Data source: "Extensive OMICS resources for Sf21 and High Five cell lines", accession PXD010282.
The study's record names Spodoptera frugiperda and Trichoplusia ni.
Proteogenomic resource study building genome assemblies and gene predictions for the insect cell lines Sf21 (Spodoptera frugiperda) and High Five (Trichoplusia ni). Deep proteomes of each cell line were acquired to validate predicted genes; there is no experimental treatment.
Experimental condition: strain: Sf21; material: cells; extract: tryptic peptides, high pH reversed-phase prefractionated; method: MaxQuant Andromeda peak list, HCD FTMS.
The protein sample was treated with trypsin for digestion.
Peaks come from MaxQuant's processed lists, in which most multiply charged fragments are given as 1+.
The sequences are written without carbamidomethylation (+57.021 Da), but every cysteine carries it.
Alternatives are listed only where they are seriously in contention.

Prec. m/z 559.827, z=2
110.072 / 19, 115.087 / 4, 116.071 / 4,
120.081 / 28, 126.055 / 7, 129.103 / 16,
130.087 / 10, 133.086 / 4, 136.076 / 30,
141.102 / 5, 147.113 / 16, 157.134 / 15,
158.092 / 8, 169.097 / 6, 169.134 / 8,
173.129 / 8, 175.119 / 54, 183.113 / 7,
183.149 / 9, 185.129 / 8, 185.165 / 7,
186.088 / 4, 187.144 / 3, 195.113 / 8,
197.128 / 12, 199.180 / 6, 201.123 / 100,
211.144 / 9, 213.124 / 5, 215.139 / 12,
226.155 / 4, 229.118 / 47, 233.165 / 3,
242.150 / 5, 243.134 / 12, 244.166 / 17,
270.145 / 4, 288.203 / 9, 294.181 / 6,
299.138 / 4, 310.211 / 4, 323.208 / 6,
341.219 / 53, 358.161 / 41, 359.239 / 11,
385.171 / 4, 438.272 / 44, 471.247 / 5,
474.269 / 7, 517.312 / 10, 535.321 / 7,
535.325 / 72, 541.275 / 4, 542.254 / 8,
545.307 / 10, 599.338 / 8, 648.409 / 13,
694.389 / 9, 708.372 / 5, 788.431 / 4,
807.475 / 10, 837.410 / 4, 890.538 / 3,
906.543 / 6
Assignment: DLEILPPPPK
Chance of being right: 0.99
Mods: none
Elemental formula: C53H87N11O15
Theoretical neutral mass: 1117.6383 Da
Intensity explained: 56%
Bonds covered: 8 of 9
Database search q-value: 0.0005
Observed mass: 1117.639 Da
Fragment matches: {"y1": 147.113, "y2": 244.166, "y3": 341.219, "y4": 438.272, "y5": 535.325, "y6": 648.409, "y8": 890.538, "b2": 229.118, "b3": 358.161, "b4": 471.247, "y1-H2O": 129.103, "y1-NH3": 130.087, "y2-H2O": 226.155, "y3-H2O": 323.208, "a2": 201.123, "internal-LP-CO": 183.149, "internal-PP": 195.113, "internal-LP": 211.144, "internal-LE-CO": 215.139, "internal-LE": 243.134}